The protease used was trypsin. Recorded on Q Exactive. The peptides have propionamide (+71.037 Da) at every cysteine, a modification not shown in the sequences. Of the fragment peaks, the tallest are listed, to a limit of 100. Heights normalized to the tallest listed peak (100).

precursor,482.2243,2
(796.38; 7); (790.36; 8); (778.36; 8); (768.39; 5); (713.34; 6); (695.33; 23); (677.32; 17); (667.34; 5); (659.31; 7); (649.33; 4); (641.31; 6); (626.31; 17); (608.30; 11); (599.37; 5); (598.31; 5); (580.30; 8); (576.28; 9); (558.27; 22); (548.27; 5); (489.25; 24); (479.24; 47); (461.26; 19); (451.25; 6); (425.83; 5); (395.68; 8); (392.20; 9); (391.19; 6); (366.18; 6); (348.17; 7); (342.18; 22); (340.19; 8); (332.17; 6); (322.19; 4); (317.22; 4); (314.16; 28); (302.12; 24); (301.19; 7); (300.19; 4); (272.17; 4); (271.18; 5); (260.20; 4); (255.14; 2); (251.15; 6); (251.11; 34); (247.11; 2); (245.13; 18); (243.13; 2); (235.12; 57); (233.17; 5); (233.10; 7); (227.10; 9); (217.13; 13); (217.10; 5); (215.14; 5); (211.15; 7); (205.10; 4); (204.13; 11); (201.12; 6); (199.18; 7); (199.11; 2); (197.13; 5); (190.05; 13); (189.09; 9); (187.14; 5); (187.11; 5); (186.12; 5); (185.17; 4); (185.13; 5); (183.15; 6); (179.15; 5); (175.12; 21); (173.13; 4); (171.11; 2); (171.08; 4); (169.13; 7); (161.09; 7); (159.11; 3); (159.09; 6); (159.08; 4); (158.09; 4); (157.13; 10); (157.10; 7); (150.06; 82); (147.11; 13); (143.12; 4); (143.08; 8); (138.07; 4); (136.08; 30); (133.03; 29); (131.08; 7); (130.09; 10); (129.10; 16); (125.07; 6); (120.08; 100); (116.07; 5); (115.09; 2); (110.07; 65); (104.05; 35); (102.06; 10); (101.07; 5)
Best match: HPPFFSTM
Estimated confidence: confident, 98%
PTMs: none; Molecular formula: C46H62N10O11S; Theoretical neutral mass: 962.4320 Da; Matched intensity: 54%; Bonds covered: 6 of 7; Neutral mass: 962.434 Da; Termini: one end was not made by the enzyme; Residues the ladder does not order: H1-P2
Annotation: {"104.05": "M immonium", "110.07": "H immonium", "120.08": "F immonium", "150.06": "y1", "161.09": "int ST-CO", "171.08": "int ST-H2O", "189.09": "int ST", "217.13": "int PF-CO", "233.10": "y2-H2O", "235.12": "b2", "245.13": "int PF", "251.11": "y2", "314.16": "b3-H2O", "332.17": "b3", "342.18": "int PPF", "348.17": "b6-H2O++", "392.20": "int PFF", "479.24": "b4", "489.25": "int PPFF", "576.28": "int PPFFS", "598.31": "a5", "608.30": "b5-H2O", "626.31": "b5", "695.33": "b6-H2O", "713.34": "b6", "796.38": "b7-H2O"}